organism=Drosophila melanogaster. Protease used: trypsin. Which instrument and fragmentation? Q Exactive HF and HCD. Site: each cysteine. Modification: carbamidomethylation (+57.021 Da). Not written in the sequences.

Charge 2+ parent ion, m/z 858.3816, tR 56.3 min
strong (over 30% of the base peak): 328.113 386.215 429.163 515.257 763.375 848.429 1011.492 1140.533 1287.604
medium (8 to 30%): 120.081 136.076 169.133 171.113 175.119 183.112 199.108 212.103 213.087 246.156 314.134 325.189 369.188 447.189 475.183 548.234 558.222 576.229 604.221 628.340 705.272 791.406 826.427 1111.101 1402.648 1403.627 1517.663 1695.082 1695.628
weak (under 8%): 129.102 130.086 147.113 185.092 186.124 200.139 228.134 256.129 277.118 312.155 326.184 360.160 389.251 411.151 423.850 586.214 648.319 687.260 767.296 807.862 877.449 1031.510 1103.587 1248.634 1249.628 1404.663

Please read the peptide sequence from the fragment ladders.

Precursor m/z = 858.3816, charge = 2+, neutral mass = 1714.749 Da.

From a start of water plus a proton (19.018), the y ions read from the C-terminal end:
y1 175.119: +156.101 = R
y3 386.215: +211.096 = perhaps N + P (order unknown)
y4 515.257: +129.042 = E
y5 628.340: +113.083 = L/I
y6 791.406: +163.066 = Y
y7 848.429: +57.023 = G
y8 1011.492: +163.063 = Y
y9 1140.533: +129.041 = E
y10 1287.604: +147.071 = F
y12 1517.663: +230.059 = a gap consistent with D + D
Subtracting the last y ion from MH+: 198.09 = perhaps P + T (order unknown)

b series (read from the N-terminus; start 1.007, a proton):
b2 199.108: +198.101 = perhaps P + T (order unknown)
b3 314.134: +115.026 = D
b4 429.163: +115.029 = D
b5 576.229: +147.066 = F
b6 705.272: +129.043 = E

These singly charged ions give only part of the sequence: [198.101]DDFEYGYLE[211.096]R. Read L as L or I.

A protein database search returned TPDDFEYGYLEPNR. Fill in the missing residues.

- TP: calculated 198.100, observed 198.101
- PN: calculated 211.096, observed 211.096
The peptide's calculated mass is 1714.747 Da.

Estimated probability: 99%
Interpreted peaks:
848.43 → y7
1011.49 → y8
386.22 → y3
1140.53 → y9
328.11 → internal PDD
429.16 → b4
1287.60 → y10
515.26 → y4
213.09 → internal PD
628.34 → y5
212.10 → internal PN
1517.66 → y12
791.41 → y6
171.11 → a2
175.12 → y1
136.08 → Imm-Y
120.08 → Imm-F
199.11 → b2
705.27 → b6
369.19 → y3-NH3
314.13 → b3
548.23 → a5
558.22 → b5-H2O
475.18 → internal PDDF
576.23 → b5
411.15 → b4-H2O
277.12 → internal FE
687.26 → b6-H2O
185.09 → internal PD-CO
807.86 → y13²⁺